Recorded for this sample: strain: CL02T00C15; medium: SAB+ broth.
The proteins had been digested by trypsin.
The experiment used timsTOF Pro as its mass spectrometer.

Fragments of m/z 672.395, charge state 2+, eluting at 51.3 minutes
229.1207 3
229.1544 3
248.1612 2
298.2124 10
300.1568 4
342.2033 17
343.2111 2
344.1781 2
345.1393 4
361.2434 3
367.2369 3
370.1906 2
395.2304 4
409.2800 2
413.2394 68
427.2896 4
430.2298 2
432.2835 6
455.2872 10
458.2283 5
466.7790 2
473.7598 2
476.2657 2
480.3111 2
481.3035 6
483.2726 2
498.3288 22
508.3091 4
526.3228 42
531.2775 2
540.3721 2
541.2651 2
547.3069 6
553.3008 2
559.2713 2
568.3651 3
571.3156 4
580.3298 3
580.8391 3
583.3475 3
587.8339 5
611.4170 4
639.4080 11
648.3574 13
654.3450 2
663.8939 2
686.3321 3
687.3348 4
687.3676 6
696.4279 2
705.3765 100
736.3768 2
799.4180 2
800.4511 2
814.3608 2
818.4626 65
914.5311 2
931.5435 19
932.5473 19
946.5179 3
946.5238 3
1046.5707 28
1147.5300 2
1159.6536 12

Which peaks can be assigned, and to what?
248.1612 is y2 | 298.2124 is b3 | 300.1568 is int(DAL) | 342.2033 is int(LLD) | 345.1393 is int(GTDA) | 361.2434 is y3 | 395.2304 is b4-H2O | 413.2394 is b4 | 432.2835 is y4 | 455.2872 is int(LLDI) | 498.3288 is a5 | 508.3091 is b5-H2O | 526.3228 is b5 | 547.3069 is y5 | 580.3298 is y11++ | 639.4080 is b6 | 648.3574 is y6 | 687.3676 is y7-H2O | 696.4279 is b7 | 705.3765 is y7 | 800.4511 is y8-H2O | 818.4626 is y8 | 931.5435 is y9 | 932.5473 is y9 isotope | 1046.5707 is y10 | 1159.6536 is y11

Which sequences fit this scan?
ALLDIIGTDALTK
How sure: very high